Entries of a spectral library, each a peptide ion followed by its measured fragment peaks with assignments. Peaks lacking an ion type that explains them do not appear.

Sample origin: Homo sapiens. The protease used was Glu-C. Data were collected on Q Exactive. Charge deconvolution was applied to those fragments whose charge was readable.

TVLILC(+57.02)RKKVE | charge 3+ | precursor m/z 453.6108
102.055 4 imm E
130.050 2 y1-H2O
148.060 7 y1
173.128 100 a2
183.113 4 b2-H2O
185.165 3 int VL-CO
199.180 25 int LI-CO
201.123 26 b2
213.160 2 int VL
227.175 10 int LI
229.118 3 y2-H2O
247.128 6 y2
375.223 2 y3
573.331 1 int C(+57.02)RKK
659.420 1 y5
819.449 10 y6
932.533 45 y7
1045.620 27 y8
1141.678 4 y9-NH3
1158.700 73 y9
1257.769 6 y10
Confidence: high, 99%

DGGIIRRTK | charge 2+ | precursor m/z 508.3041
84.081 5 imm K-NH3
86.097 7 imm L/I
129.102 7 y1-H2O
173.056 1 b2
230.077 3 b3
315.166 1 a4
343.161 1 b4
435.252 1 b8^2+
441.784 1 y8-H2O^2+
499.299 4 precursor-H2O^2+
656.421 2 y5-NH3
768.446 2 b7
826.525 1 y7-NH3
883.547 9 y8-NH3
900.573 34 y8
1015.600 100 precursor
Confidence: high, 99%

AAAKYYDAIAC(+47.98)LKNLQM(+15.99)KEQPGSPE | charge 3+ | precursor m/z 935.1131
200.139 7 int AK
214.119 3 b3
224.103 1 int PGS-H2O
227.103 2 y2-H2O
242.114 6 int PGS
242.186 2 int LK
245.113 100 y2
314.135 6 y3-H2O
332.145 8 y3
339.165 2 int PGSP
342.213 5 b4
356.229 2 int LKN
464.217 2 int AC(+47.98)LK
468.209 5 y5-H2O
477.282 2 a5
486.220 37 y5
487.266 4 b5-H2O
505.277 10 b5
513.198 2 int YYDA
533.236 2 int QM(+15.99)KE
596.268 2 y6-H2O
640.343 2 a6
668.341 11 b6
783.367 14 b7
799.404 1 y14-NH3^2+
854.405 11 b8
871.412 6 y8
939.500 2 a9
949.479 2 b9-H2O
967.489 18 b9
1018.452 2 y9
1038.526 15 b10
1095.528 3 b19^2+
1129.491 2 y10-NH3
1146.507 3 y10
1302.602 3 b12
1309.638 2 y12-CH4SO
1373.632 6 y12
1437.736 4 y13-CH4SO
1483.708 5 y13-H2O
1501.733 15 y13
1614.822 6 y14
1657.825 2 b15
Confidence: fairly high, 90%